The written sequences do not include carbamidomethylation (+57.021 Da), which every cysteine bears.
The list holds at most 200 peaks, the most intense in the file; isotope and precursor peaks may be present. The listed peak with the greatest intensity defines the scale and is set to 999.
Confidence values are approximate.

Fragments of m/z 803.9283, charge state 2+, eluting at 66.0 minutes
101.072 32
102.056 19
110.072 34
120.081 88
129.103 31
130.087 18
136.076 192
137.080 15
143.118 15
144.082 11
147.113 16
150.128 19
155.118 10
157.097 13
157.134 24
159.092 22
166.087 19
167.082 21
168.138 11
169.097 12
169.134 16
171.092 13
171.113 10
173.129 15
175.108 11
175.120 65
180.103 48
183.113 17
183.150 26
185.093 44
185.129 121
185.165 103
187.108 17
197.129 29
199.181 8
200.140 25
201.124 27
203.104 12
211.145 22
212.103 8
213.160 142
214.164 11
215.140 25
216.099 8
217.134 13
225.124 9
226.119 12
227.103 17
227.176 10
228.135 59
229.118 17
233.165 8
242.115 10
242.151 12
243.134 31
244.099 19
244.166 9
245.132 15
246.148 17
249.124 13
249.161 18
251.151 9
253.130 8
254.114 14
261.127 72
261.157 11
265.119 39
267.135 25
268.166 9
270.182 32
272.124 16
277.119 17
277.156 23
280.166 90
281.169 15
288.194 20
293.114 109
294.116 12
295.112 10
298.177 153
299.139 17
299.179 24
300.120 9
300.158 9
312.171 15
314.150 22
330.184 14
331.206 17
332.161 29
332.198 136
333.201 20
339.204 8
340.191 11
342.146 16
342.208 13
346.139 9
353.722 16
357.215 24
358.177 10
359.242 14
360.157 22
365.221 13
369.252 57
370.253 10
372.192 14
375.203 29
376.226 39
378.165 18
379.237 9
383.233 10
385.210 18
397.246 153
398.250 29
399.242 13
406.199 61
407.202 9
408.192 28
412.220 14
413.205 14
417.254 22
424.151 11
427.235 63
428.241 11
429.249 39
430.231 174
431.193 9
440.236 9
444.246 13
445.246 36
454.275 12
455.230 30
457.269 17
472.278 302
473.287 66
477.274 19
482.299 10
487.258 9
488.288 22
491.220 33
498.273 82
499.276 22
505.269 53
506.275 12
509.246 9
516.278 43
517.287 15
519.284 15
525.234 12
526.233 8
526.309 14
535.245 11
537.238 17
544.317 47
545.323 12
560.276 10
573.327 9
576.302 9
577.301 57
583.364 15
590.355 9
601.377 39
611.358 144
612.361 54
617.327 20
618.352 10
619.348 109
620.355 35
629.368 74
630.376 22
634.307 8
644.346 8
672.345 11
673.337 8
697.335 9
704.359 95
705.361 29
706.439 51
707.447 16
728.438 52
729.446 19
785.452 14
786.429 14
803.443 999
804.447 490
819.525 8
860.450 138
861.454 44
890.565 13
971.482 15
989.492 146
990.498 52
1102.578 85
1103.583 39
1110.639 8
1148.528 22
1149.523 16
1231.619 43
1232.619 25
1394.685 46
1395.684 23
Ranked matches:
- VLYEIEGVSEELAR - very strong
Theoretical neutral mass: 1605.8250 Da | Precursor error: +10.6 ppm | Bonds covered: 10 of 13 | Precursor neutral mass: 1605.842 Da
Peaks accounted for: 175.120 y1, 359.242 y3, 488.288 y4, 617.327 y5, 704.359 y6, 860.450 y8, 989.492 y9, 1102.578 y10, 1231.619 y11, 1394.685 y12, 213.160 b2, 376.226 b3, 505.269 b4, 618.352 b5, 971.482 y9-H2O, 487.258 b4-H2O, 185.165 a2, 477.274 a4, 590.355 a5, 300.158 int. IEG, 406.199 int. LYE, 519.284 int. LYEI, 535.245 int. YEIE, 102.056 E immonium, 136.076 Y immonium, 137.080 Y immonium M+1, 214.164 b2 M+1, 407.202 int. LYE M+1, 506.275 b4 M+1, 705.361 y6 M+1, 861.454 y8 M+1, 990.498 y9 M+1, 1103.583 y10 M+1, 1232.619 y11 M+1, 1395.684 y12 M+1

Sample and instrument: Protein cleavage by trypsin. Data were collected with HCD fragmentation on Q Exactive.